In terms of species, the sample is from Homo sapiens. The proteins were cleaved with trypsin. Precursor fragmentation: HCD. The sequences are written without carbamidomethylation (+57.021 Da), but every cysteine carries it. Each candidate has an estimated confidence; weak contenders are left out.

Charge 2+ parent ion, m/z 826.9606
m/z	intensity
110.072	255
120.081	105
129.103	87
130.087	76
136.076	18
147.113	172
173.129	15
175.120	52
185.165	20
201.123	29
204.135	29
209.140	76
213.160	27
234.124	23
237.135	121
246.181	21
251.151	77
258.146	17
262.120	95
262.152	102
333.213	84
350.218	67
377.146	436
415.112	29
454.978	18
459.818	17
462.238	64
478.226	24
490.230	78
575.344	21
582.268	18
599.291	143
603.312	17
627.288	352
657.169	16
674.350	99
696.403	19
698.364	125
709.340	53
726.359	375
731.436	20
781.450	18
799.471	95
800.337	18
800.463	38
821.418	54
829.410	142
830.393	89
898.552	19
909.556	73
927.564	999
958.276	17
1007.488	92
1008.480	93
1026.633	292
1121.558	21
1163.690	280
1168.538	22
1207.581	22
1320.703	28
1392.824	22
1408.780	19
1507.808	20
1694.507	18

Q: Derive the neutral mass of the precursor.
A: 1651.907 Da = 2 × (m/z − 1.00728).

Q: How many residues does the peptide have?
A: Residue count: 14.

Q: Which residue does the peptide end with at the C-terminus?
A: That is lysine (K).

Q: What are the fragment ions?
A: y1 +K 147.113; y2 +V 246.181; y3 +S 333.213; y5 +LE 575.344; y6 +R 731.436; y8 +PV 927.564; y9 +V 1026.633; y10 +H 1163.690; y12 2+ +DI 696.403; b2 +FN 262.120; b3 +D 377.146; b4 +I 490.230; b5 +H 627.288; b6 +V 726.359; b11 1320.703; y1-H2O 129.103; y1-NH3 130.087; y8-H2O 909.556; a2 234.124; a4 462.238; a5 599.291; a6 698.364; internal HV-CO 209.140; internal HV 237.135; internal IH 251.151; internal IHV 350.218; Imm-H 110.072; Imm-F 120.081

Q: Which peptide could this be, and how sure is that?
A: FNDIHVPVRLESVK
Posterior probability: 0.99

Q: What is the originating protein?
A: Sister chromatid cohesion protein PDS5 homolog A (PDS5A, Q29RF7), residues 332 to 345.

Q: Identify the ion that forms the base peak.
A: Ion: y8. m/z: 927.564. Corresponds to the last 8 residues (PVRLESVK), charge 1+.

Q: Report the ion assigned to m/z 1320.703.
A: The ion at m/z 1320.703 is b11, corresponding to the first 11 residues (FNDIHVPVRLE), charge 1+.

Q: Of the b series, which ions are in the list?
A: b2, b3, b4, b5, b6 and b11.